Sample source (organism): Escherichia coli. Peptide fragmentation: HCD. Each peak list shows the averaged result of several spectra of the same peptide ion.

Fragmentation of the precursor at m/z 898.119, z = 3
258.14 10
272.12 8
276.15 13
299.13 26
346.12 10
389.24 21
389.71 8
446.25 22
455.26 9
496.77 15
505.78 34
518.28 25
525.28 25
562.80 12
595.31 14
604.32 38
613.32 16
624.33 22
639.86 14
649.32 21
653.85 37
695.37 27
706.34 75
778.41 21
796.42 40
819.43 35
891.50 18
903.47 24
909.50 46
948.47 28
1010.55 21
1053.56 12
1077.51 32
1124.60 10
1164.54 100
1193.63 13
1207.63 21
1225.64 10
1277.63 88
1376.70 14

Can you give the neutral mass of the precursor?
With 1.00728 as the proton mass, (m/z − 1.00728) × 3 = 2691.335 Da.

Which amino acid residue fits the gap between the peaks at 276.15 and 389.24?
With a residue mass of 113.08, leucine or isoleucine (L/I) matches the gap of 113.09.

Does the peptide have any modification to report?
Yes, report carbamylation on M2.

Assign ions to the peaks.
- 258.14: y2-H2O
- 276.15: y2
- 346.12: int(SEE)
- 389.24: y3
- 518.28: y4
- 649.32: y5
- 706.34: y6
- 819.43: y7
- 903.47: y17++
- 948.47: y8
- 1077.51: y9
- 1164.54: y10
- 1277.63: y11
- 1376.70: y12

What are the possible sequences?
AM(+43.01)LQDIATLTGGTVISEEIGMELEK
Confidence: very strong, 99%